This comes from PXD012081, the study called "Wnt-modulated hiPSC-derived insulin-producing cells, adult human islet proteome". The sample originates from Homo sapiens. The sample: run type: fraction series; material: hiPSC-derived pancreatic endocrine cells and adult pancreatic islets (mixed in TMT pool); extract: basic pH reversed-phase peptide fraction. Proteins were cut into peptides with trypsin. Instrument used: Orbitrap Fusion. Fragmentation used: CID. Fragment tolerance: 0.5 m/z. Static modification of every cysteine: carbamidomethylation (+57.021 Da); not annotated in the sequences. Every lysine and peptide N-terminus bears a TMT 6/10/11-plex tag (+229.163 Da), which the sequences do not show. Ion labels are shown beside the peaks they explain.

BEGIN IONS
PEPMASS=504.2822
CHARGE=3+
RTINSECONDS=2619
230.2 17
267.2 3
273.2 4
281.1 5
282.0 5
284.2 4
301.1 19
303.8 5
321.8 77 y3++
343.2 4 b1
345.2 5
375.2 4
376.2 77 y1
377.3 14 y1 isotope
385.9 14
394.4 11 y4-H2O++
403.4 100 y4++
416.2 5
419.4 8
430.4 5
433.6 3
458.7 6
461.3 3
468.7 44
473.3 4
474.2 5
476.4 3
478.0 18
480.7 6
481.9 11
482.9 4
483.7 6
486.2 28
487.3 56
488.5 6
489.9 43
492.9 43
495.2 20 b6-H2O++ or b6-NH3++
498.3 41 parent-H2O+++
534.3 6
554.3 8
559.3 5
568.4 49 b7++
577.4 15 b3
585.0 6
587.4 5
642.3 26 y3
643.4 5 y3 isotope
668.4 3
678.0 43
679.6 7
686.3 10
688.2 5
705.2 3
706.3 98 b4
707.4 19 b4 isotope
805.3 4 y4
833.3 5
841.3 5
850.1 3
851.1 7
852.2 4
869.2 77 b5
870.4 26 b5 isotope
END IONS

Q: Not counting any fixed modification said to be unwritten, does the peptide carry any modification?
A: No reportable modification.

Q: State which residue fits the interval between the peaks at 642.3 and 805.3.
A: For a gap of 163.0, the match is tyrosine (Y), with residue mass 163.1.

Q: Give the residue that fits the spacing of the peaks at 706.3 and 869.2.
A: The difference is 162.9, which corresponds to tyrosine (Y), residue mass 163.1.

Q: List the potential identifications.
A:
* LFSEYHEK (0.99)